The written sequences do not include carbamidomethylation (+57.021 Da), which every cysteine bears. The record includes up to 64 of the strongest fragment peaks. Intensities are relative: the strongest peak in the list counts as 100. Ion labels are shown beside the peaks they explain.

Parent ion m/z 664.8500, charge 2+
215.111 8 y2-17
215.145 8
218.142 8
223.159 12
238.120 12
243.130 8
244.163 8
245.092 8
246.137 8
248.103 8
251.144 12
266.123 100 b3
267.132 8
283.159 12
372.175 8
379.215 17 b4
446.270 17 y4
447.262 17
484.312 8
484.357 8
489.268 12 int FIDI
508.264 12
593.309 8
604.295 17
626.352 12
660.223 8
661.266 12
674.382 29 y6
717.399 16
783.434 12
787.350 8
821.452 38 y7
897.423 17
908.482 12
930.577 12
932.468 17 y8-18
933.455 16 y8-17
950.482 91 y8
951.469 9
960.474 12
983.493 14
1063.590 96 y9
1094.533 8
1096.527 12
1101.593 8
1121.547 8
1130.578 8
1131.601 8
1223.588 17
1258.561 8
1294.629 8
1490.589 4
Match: AGHLEFIDITGR
Reliability: high, 90%
Modified residues: none | Theoretical neutral mass: 1327.6884 Da | Share of listed intensity explained: 50% | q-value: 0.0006 | From protein: Glutaredoxin-1 (glrx, A0A060W4C7) | Residues: 40-51 | Order not fixed by the main ion series: A1-H3, I7-D8, I9-R12

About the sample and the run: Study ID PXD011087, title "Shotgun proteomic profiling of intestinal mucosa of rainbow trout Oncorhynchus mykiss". Biological source: Oncorhynchus mykiss. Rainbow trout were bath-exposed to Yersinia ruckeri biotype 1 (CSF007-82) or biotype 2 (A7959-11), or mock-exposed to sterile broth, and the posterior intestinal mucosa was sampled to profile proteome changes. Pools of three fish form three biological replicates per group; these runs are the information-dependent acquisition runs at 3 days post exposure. Experimental condition: material: posterior intestinal mucosa; treatment: Yersinia ruckeri biotype 1 (CSF007-82) bath exposure; time: 3 days post exposure; extract: FASP tryptic digest. Proteins were proteolysed with trypsin. Acquisition instrument: TripleTOF 5600.